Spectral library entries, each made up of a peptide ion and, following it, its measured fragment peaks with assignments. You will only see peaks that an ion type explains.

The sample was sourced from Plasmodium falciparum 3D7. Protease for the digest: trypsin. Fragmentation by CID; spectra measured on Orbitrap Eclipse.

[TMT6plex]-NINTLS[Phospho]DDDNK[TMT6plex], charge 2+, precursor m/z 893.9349
344.213	213	b1
457.297	198	b2
490.319	999	y2
571.340	221	b3
605.346	493	y3
672.388	173	b4
720.373	484	y4
785.472	187	b5
835.401	155	y5
904.422	190	y6-H3PO4
969.521	294	b7-H3PO4
1084.548	258	b8-H3PO4
1199.575	457	b9-H3PO4
1232.599	169	y9-H3PO4
Reliability: 0.99